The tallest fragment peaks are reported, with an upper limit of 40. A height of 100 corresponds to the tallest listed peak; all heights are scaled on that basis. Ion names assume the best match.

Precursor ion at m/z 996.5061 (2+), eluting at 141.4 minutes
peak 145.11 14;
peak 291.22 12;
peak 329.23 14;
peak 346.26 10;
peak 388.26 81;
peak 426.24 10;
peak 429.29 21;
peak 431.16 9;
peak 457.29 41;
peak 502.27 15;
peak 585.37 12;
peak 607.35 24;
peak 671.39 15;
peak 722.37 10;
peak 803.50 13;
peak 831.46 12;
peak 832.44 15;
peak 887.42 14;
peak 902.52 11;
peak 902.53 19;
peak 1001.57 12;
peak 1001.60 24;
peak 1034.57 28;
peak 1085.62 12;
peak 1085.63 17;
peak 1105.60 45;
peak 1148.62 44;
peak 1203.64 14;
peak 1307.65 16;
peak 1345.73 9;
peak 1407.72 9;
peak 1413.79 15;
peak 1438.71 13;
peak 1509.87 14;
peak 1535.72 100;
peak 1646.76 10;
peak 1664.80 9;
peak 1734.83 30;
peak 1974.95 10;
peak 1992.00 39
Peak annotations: 329.23 b2, 429.29 a3, 431.16 int PMSD, 457.29 b3, 607.35 y5, 722.37 y6, 832.44 y7-H2O, 887.42 b7, 1034.57 y9, 1105.60 y10, 1307.65 y12, 1438.71 y13, 1535.72 y14, 1646.76 y15-NH3, 1734.83 y16
Peptide candidates:
1) [iTRAQ4plex]-LAQPMSDAALQDLFATR - very high
Modified residues: an iTRAQ 4-plex tag on the N-terminus; Calculated monoisotopic mass: 1991.0268 Da; Error: -14.6 ppm; Order taken from the database: S6-D7, A9-Q11, L13-R17

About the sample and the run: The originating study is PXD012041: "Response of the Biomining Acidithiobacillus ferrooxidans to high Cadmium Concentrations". Sample organism: Acidithiobacillus ferrooxidans ATCC 53993. For digestion, trypsin was used. Spectra were acquired on TripleTOF 5600.